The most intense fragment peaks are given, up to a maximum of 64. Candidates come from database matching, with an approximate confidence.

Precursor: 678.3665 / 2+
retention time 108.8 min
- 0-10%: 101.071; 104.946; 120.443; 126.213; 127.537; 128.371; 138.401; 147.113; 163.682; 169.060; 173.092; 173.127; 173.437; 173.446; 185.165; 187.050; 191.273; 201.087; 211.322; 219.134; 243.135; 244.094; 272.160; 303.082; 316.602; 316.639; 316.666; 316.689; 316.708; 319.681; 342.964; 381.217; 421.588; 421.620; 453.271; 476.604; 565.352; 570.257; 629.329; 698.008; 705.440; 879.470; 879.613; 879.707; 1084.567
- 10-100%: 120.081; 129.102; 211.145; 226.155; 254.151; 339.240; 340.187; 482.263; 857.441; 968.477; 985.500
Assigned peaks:
147.113 y1
381.217 y3
482.263 y4
629.329 y5
857.441 y7
985.500 y8
1084.567 y9
272.160 b3
129.102 y1-18
968.477 y8-17
254.151 b3-18
101.071 imm Q
120.081 imm F
Leading candidate: GTLVQDIFTYAK (very strong)
Monoisotopic mass: 1354.7133 Da | Mass error: +3.8 ppm | Backbone bonds with an ion: 7 of 11 | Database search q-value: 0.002 | Measured neutral mass: 1354.718 Da | Order not fixed by the main ion series: G1-L3, D6-I7, Y10-A11

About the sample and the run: The material is from Homo sapiens. Proteolytic digestion was not part of the sample preparation. Acquired on Orbitrap Fusion.